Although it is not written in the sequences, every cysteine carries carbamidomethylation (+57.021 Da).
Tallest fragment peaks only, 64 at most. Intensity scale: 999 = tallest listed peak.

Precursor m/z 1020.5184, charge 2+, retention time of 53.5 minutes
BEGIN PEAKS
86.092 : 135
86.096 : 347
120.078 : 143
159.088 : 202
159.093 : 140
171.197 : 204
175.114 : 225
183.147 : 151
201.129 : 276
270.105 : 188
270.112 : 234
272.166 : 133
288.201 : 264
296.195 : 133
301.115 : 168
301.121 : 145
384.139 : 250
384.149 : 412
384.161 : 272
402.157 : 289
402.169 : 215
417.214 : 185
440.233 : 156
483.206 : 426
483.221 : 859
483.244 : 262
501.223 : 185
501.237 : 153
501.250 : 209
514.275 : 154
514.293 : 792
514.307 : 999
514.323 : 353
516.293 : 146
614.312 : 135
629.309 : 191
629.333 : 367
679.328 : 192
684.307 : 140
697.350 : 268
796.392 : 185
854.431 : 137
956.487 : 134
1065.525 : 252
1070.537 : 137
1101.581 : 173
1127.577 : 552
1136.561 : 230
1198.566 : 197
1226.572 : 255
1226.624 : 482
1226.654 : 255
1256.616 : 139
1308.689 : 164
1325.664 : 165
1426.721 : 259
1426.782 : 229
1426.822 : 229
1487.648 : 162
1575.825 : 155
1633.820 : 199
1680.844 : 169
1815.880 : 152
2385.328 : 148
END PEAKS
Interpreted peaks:
  86.096 L/I immonium
  288.201 y2
  301.115 b3
  384.149 b4-H2O
  402.157 b4
  483.221 b5-H2O
  501.237 b5
  514.293 y4
  614.312 b6
  629.333 y5
  697.350 b7-H2O
  956.487 y8
  1070.537 y9
  1127.577 y10
  1226.624 y11
  1308.689 y12-NH3
  1426.782 y13
Potential peptides:
  [+43.0058]-AGETVITVVGNLVDDPELR 0.90
Modifications: carbamylation on the N-terminus; Molecular formula: C87H146N24O32; Matched intensity: 36%; Backbone bonds with an ion: 11 of 18; Precursor neutral mass: 2039.022 Da

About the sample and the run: The sample originates from Streptomyces globisporus. Conditions of this sample: material: mycelium; setting: rhizosphere isolate of wild medicinal plants; medium: ISP-4 broth; time: 3 days growth; extract: intracellular proteins, tryptic digest. Protease: trypsin. Note that the instrument was TripleTOF 5600.